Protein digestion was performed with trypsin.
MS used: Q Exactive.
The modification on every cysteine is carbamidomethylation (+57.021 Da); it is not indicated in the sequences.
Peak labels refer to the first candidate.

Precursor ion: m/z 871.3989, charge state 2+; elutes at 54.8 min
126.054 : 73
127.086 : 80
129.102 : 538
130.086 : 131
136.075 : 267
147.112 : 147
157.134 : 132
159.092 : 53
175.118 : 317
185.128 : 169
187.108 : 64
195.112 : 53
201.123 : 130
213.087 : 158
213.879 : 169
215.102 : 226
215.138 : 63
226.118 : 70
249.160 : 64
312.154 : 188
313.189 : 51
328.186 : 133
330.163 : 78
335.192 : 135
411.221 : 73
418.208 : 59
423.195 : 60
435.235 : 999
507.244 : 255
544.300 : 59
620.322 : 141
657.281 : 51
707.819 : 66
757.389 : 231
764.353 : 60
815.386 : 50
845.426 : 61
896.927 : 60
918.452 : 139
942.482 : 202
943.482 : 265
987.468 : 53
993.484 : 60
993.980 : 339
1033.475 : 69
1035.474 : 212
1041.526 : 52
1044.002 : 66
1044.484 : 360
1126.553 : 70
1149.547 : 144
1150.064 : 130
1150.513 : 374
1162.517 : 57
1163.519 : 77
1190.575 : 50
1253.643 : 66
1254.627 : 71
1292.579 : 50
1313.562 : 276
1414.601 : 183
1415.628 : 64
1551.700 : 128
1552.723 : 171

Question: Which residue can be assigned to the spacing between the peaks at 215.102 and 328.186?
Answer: The spacing comes out at 113.084. That corresponds to leucine or isoleucine (L/I), residue mass 113.084.

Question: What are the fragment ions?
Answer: 129.102 = y1-18 | 130.086 = y1-17 | 136.075 = imm. Y | 147.112 = y1 | 187.108 = a2 | 215.102 = b2 | 312.154 = internal DLT-18 | 328.186 = b3 | 330.163 = internal DLT | 335.192 = y3 | 411.221 = b4-18 | 423.195 = internal DHLG | 507.244 = y5 | 620.322 = y6 | 657.281 = y11^2 | 707.819 = y12^2 | 757.389 = y7 | 764.353 = y13^2 | 1035.474 = y9 | 1150.513 = y10 | 1292.579 = b11 | 1313.562 = y11 | 1414.601 = y12

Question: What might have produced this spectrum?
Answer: VDLTYDYDHLGDSTK (prob. 99%)

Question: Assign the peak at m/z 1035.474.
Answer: The m/z 1035.474 peak is y9, meaning the last 9 residues (YDHLGDSTK), charge 1+.

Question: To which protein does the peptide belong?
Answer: NADH-ubiquinone oxidoreductase 75 kDa subunit, mitochondrial (DPMN_161257, A0A9D4IPI0), residues 440 to 454; the same sequence is also encoded elsewhere (other genes: 1).